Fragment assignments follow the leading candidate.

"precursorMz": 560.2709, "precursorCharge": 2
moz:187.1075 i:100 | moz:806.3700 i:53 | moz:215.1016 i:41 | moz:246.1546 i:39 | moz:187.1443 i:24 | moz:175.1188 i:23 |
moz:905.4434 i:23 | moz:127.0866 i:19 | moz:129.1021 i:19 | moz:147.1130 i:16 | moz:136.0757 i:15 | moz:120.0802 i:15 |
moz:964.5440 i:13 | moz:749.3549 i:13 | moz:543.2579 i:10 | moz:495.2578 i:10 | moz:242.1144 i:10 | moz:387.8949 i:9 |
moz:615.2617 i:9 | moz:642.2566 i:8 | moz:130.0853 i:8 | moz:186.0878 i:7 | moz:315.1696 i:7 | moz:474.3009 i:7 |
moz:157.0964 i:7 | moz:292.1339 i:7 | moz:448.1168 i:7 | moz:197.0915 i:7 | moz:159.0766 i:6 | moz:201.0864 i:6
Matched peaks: 147.11 [y(1)]; 474.30 [y(4)]; 749.35 [y(7)]; 806.37 [y(8)]; 905.44 [y(9)]; 215.10 [b(2)]; 129.10 [y(1)-H2O]; 130.09 [y(1)-NH3]; 197.09 [b(2)-H2O]; 187.11 [a(2)]; 157.10 [int(VG)]
Best match: DVVGGCDDLVK
Certainty: 0.99
Theoretical neutral mass: 1118.5278 Da
Precursor error: -0.5 ppm
Matched intensity: 54%
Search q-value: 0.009

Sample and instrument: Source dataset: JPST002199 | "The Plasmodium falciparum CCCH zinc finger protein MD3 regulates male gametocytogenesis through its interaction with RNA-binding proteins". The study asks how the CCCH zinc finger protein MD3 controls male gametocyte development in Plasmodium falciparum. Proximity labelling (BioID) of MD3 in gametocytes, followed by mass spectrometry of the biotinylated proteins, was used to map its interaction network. Conditions of this sample: organism: Plasmodium falciparum. Digest: trypsin. Precursor fragmentation: HCD.